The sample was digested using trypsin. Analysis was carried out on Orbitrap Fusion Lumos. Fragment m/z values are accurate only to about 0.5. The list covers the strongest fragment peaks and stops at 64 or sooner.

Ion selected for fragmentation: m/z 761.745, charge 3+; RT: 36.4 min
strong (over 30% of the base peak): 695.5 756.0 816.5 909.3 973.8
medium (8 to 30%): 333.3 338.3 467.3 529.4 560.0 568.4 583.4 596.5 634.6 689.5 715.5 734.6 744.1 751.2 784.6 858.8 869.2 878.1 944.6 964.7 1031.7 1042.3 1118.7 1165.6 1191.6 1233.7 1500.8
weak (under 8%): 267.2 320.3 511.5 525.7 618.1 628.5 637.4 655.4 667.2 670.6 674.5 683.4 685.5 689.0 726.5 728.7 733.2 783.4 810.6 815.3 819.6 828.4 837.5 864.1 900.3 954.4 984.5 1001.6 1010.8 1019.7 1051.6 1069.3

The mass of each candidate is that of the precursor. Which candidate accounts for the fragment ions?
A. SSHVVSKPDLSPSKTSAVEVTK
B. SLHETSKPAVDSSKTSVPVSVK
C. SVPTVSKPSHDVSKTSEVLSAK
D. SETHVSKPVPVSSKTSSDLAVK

The answer is B.

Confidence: 0.99
Peak identities:
* 695.5 = y20^3
* 973.8 = y19^2
* 909.3 = y18^2
* 756.0 = precursor-H2O^3
* 816.5 = y8
* 751.2 = y15^2
* 529.4 = y5
* 338.3 = b3
* 1500.8 = y15
* 1233.7 = y12
* 858.8 = y17^2
* 964.7 = y19-H2O^2
* 467.3 = b4
* 1042.3 = y20^2
* 878.1 = b17^2
* 715.5 = y7
* 944.6 = y9
* 734.6 = b14^2
* 560.0 = y11^2
* 1118.7 = y11
* 869.2 = b17-H2O^2
* 333.3 = y3
* 1165.6 = b11
* 568.4 = b5
* 583.4 = b11^2
* 1031.7 = y10
* 1019.7 = b20^2
* 828.4 = b16^2
* 783.4 = b7
* 320.3 = b3-H2O
* 1069.3 = b21^2
* 655.4 = b6
* 815.3 = y16^2
* 637.4 = b6-H2O
* 670.6 = b13^2
* 819.6 = b16-H2O^2
* 628.5 = y6
* 525.7 = b10^2